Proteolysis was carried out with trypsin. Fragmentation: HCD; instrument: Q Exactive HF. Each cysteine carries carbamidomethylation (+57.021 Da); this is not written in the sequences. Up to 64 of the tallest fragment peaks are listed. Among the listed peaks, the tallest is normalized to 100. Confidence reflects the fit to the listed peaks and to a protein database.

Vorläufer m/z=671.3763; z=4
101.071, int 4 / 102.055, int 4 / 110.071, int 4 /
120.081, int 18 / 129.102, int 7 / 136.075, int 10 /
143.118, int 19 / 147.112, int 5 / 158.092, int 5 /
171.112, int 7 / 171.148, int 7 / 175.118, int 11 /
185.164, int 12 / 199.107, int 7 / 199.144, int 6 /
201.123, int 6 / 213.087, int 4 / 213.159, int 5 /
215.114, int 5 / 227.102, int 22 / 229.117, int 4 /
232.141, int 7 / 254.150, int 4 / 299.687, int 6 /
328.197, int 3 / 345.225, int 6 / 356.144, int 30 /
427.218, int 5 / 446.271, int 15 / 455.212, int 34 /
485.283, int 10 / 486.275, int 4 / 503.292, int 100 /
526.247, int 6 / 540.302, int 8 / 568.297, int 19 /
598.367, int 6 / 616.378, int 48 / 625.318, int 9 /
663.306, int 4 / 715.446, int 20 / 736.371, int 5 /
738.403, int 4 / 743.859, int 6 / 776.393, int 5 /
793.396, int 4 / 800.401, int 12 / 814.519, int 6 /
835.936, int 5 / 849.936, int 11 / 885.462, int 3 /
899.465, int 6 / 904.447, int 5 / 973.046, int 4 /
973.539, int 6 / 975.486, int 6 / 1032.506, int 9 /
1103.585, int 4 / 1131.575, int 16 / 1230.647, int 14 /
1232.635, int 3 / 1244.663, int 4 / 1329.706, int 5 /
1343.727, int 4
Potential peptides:
1) GLPEEVIPDLAEHLQAGVVVLGTLGR	0.99
PTMs: none; Error: +0.3 ppm; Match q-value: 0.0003; Observed mass: 2681.476 Da
Matched peaks:
* 503.292 = y5
* 616.378 = y6
* 455.212 = internal PEEV
* 356.144 = internal PEE
* 227.102 = internal PE
* 715.446 = y7
* 568.297 = internal PEEVI
* 143.118 = a2
* 446.271 = y4
* 185.164 = internal VI-CO
* 175.118 = y1
* 485.283 = y5-H2O
* 625.318 = b6
* 171.148 = internal VV-CO
* 232.141 = y2
* 171.112 = b2
* 199.107 = internal PE-CO
* 299.687 = y6-H2O++
* 814.519 = y8
* 973.539 = y19++ M+1
* 345.225 = y3
* 598.367 = y6-H2O
* 201.123 = internal EV-CO
* 199.144 = internal VV
* 526.247 = b5
* 213.159 = internal VI
* 158.092 = y1-NH3
* 215.114 = y2-NH3
* 663.306 = internal PDLAEH
* 101.071 = immonium Q
* 738.403 = b7
* 110.071 = immonium H
* 213.087 = internal PD
* 102.055 = immonium E
* 973.046 = y19++
* 229.117 = internal EV
* 328.197 = y3-NH3
* 885.462 = b17++